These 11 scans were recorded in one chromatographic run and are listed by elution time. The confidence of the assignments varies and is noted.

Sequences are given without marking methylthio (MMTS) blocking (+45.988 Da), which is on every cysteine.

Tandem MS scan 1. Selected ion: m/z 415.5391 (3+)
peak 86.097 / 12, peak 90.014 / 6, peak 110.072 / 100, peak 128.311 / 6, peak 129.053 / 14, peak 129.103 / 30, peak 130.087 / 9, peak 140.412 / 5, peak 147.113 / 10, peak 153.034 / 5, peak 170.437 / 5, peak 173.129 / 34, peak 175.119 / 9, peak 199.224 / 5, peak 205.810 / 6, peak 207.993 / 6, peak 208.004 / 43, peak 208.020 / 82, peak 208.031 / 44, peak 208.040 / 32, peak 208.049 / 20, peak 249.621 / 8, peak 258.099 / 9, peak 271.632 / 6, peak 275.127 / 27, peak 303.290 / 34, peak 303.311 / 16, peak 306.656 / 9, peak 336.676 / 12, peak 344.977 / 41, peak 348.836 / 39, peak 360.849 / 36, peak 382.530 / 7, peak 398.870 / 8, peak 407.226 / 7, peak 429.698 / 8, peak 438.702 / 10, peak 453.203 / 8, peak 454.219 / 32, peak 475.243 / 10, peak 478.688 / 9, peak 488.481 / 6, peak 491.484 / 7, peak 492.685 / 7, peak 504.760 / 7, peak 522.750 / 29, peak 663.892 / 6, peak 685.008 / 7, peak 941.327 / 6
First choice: SLHHASHYHR
Assignment confidence: medium, 80%
Ion assignments: 110.072: Imm-H, 348.836: y8³⁺, 173.129: a2, 454.219: y7²⁺, 522.750: y8²⁺, 86.097: Imm-L/I, 475.243: b4, 175.119: y1, 306.656: y4²⁺

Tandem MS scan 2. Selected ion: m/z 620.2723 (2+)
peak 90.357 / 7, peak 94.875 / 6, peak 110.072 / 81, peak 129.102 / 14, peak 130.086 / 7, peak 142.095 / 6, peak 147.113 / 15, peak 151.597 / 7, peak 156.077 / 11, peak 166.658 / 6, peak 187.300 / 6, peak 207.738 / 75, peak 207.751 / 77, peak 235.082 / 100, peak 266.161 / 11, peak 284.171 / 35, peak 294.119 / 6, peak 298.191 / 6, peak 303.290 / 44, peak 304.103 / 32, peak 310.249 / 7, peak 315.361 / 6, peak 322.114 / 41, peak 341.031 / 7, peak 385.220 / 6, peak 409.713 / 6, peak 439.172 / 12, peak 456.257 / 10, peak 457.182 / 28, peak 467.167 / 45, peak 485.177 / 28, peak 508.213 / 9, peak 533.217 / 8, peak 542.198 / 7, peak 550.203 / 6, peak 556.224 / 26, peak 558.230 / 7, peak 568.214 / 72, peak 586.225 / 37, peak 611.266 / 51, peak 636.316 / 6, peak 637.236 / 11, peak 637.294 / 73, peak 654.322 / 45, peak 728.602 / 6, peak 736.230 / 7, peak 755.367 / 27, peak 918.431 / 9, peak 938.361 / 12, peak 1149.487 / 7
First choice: unassigned

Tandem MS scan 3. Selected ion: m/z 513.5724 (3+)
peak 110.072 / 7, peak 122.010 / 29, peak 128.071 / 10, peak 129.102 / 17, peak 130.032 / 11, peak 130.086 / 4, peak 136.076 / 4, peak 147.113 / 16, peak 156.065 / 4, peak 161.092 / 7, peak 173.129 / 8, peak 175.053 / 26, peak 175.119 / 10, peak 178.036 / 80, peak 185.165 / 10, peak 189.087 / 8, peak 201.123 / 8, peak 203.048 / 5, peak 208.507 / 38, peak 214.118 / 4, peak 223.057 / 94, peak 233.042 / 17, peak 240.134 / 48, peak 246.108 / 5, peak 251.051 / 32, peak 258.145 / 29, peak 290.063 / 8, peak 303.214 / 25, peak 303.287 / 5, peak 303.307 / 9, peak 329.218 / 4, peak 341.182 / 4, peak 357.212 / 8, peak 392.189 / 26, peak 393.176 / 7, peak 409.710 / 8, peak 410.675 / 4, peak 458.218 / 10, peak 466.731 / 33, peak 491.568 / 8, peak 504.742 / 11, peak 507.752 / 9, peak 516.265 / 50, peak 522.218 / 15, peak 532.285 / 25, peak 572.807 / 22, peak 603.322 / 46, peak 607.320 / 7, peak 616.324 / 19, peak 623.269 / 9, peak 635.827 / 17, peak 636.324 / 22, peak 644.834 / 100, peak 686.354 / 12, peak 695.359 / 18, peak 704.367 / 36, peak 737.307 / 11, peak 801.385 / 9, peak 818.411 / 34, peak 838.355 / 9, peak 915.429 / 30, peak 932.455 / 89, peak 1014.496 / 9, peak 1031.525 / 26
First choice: unassigned

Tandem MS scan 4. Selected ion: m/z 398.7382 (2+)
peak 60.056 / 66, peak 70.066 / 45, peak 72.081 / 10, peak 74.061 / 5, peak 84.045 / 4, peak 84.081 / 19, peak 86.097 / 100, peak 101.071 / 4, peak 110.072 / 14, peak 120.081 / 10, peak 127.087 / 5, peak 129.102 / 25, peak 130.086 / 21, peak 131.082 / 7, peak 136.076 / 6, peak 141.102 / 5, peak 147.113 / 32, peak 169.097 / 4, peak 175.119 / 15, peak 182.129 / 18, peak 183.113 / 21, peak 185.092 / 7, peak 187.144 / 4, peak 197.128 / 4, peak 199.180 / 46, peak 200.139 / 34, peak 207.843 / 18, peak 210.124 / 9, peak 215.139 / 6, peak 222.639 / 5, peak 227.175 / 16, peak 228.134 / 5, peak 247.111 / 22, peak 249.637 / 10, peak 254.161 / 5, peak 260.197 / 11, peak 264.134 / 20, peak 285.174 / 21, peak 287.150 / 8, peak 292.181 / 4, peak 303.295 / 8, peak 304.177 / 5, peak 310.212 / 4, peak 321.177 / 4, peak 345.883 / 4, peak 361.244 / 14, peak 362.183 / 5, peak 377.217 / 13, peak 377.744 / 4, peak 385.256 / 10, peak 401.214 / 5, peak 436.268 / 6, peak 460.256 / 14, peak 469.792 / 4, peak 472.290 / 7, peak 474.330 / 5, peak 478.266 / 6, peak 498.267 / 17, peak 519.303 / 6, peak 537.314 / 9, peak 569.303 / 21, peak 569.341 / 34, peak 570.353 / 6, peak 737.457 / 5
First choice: QVPSPLR
Assignment confidence: low, 50%
Ion assignments: 86.097: Imm-L/I, 70.066: Imm-P, 569.341: y5, 200.139: a2, 285.174: y5²⁺, 175.119: y1, 385.256: y3, 72.081: Imm-V, 210.124: b2-H2O, 472.290: y4, 228.134: b2, 101.071: a1, 84.045: Imm-Q-NH3

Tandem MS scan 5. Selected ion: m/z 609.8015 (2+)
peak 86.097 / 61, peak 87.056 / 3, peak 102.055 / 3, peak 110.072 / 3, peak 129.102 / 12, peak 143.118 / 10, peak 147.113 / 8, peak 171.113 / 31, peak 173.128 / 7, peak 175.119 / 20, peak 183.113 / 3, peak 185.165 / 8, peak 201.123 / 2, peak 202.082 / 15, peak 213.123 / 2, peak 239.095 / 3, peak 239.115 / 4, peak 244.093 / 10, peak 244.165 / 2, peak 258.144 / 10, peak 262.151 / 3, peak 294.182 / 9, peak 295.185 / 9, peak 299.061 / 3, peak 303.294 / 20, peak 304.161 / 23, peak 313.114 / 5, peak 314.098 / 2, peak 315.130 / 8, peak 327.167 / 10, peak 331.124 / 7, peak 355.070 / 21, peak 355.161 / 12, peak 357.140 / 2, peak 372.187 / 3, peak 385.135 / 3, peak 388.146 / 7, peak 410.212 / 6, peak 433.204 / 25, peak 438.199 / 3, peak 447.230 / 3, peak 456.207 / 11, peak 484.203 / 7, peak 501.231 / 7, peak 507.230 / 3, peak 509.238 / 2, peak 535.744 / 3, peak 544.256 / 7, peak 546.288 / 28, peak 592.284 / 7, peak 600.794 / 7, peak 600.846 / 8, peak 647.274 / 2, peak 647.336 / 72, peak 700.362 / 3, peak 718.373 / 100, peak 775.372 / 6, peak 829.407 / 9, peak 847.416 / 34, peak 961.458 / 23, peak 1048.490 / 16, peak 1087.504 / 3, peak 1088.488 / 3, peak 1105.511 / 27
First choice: IGSNYKAYM[+15.9949]R
Assignment confidence: medium, 70%
Ion assignments: 86.097: Imm-L/I, 847.416: y6, 171.113: b2, 1105.511: y9, 961.458: y7, 175.119: y1, 1048.490: y8, 355.161: b4-NH3, 258.144: b3, 143.118: a2, 544.256: y9-H2O²⁺, 600.794: precursor-H2O²⁺, 1088.488: y9-NH3, 1087.504: y9-H2O, 372.187: b4, 87.056: Imm-N

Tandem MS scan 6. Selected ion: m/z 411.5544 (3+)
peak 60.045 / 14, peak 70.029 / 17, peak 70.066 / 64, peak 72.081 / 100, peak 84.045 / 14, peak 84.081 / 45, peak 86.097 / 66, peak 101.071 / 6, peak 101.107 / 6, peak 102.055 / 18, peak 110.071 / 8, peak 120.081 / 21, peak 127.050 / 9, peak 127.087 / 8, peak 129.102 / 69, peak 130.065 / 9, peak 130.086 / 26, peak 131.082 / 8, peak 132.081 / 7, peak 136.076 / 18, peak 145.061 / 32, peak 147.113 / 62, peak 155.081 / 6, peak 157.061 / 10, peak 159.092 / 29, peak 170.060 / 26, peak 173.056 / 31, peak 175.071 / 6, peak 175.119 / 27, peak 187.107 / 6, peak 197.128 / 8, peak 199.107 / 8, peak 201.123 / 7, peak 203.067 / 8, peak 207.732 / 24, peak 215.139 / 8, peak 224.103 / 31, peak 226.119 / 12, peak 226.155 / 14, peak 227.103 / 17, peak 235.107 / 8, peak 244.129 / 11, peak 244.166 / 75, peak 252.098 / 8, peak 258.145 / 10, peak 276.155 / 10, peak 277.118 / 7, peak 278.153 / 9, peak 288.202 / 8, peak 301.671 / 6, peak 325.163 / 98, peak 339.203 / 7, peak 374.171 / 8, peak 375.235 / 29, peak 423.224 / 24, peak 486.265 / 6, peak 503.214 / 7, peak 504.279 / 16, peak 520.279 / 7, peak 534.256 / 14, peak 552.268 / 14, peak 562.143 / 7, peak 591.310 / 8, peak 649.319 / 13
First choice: VDKLDASESLR
Assignment confidence: fairly high, 85%
Error: +0.4 ppm
Ion assignments: 72.081: Imm-V, 86.097: Imm-L/I, 84.081: Imm-K-NH3, 375.235: y3, 175.119: y1, 102.055: Imm-E, 504.279: y4, 60.045: Imm-S, 84.045: Imm-E-H2O, 244.129: y4-NH3²⁺, 591.310: y5, 288.202: y2, 101.107: Imm-K, 486.265: y4-H2O, 187.107: a2

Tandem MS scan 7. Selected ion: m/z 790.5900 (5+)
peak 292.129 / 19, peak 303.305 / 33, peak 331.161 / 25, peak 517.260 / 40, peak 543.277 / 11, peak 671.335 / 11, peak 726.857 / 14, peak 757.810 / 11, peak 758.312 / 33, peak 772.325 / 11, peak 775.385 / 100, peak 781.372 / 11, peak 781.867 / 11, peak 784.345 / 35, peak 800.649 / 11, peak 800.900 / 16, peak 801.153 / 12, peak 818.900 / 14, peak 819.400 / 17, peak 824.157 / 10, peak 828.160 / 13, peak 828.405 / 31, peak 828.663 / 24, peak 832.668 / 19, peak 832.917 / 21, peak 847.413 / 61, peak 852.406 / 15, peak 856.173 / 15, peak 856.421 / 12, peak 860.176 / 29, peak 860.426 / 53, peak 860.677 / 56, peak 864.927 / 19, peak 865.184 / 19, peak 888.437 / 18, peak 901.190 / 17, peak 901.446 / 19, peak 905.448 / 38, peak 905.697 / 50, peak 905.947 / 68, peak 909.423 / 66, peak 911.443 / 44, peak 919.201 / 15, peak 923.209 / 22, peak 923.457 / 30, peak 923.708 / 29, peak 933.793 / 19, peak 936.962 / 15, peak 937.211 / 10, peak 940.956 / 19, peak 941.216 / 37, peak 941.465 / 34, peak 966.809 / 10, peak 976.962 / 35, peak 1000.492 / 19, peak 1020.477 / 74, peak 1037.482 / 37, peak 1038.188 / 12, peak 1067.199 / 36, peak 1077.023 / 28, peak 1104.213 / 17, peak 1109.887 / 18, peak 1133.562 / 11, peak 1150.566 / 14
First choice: unknown

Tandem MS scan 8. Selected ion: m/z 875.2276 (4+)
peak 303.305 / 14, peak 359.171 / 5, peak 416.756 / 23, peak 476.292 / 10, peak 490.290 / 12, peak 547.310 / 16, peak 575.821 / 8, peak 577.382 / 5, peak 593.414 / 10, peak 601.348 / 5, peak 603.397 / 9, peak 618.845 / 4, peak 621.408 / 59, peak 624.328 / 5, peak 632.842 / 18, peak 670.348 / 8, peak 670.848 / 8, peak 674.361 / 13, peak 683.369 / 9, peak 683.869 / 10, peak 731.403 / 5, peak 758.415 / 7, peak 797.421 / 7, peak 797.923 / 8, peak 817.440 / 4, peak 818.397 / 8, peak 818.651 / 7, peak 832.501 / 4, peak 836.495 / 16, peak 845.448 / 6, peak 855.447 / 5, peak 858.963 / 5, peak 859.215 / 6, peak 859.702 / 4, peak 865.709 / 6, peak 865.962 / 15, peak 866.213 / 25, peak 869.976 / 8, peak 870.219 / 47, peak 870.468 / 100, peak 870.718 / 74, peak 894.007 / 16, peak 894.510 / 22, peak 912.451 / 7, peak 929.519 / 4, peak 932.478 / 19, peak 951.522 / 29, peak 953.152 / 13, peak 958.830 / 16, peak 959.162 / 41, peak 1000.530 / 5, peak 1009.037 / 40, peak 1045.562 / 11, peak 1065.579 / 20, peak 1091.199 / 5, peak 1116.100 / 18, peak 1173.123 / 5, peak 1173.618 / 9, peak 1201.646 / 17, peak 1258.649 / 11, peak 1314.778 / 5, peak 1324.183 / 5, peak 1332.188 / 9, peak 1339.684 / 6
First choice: no reliable match

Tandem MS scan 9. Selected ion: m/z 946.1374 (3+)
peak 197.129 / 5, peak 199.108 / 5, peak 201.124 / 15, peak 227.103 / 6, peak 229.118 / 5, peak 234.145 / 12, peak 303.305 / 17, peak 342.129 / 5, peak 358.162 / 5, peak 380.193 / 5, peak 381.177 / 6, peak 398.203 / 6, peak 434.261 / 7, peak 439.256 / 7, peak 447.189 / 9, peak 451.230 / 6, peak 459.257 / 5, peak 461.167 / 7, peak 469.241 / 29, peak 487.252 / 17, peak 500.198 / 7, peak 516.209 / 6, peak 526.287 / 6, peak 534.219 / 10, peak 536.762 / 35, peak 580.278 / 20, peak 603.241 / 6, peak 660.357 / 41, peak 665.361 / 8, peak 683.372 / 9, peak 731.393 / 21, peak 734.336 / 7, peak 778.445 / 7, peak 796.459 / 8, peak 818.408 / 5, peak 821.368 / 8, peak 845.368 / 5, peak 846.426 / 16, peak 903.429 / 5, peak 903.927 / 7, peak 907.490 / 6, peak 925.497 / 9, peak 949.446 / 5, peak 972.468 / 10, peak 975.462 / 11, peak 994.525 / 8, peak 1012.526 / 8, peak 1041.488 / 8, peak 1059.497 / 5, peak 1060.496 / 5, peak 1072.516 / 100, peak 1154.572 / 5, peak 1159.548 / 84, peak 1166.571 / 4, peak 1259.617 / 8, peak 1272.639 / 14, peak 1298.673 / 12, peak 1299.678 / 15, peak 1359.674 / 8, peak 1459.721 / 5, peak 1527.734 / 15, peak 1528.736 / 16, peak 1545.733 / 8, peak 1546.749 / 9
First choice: no confident match

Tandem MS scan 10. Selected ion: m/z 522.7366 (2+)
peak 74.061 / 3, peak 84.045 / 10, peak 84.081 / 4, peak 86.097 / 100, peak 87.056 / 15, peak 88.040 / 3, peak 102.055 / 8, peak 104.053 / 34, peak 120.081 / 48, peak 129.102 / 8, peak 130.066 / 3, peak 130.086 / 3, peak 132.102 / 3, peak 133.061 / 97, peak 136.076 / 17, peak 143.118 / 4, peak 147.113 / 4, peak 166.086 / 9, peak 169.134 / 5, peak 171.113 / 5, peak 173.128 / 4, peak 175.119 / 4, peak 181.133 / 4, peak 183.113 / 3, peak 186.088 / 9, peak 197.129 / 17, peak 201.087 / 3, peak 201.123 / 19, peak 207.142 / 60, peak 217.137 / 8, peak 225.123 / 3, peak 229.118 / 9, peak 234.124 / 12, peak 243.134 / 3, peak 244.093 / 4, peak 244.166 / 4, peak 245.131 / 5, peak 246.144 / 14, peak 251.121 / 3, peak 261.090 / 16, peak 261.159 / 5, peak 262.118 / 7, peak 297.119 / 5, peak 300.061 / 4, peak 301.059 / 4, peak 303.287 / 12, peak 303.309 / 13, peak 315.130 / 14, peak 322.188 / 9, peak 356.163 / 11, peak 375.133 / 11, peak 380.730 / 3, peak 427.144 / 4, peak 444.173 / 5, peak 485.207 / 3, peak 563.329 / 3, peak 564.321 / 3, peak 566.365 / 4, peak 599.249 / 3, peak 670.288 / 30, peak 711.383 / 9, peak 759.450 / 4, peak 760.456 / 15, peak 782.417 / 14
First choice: unassigned

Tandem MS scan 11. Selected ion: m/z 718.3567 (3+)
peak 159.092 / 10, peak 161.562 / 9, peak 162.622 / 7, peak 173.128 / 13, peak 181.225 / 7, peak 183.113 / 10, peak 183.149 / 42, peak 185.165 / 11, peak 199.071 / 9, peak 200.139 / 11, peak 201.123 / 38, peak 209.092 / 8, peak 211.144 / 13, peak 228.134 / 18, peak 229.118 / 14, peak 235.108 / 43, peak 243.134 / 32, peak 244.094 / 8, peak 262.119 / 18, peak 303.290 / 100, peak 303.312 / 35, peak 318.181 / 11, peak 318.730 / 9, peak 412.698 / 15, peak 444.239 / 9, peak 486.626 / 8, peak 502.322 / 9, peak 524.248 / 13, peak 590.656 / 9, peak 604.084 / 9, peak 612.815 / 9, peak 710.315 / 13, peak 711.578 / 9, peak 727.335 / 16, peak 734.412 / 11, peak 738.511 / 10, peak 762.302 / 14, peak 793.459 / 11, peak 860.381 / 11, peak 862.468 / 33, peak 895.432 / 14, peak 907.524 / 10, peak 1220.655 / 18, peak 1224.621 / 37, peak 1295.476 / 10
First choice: unknown

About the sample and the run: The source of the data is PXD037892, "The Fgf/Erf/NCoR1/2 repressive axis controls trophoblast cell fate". Species of origin: Mus musculus. The study asks how Fgf/Erk signalling inhibition in mouse trophoblast stem cells turns the repressor Erf into a partner of the NCoR1/2 co-repressor complex to drive differentiation. Flag-tagged Erf or Tbl1x was pulled down from nuclear extracts of PD0325901-treated cells and interactors were identified by mass spectrometry. These two runs are Tbl1x-3xFlag pull-downs after PD treatment. Sample conditions: strain: TSGFP trophoblast stem cell line; material: trophoblast stem cells; genotype: Tbl1x-3xFlag overexpression; treatment: PD0325901; dose: 3 µM; extract: anti-FLAG co-immunoprecipitation of nuclear extract, on-bead digest; method: Q Exactive HF. Proteins were cut into peptides with trypsin. Fragmentation by HCD.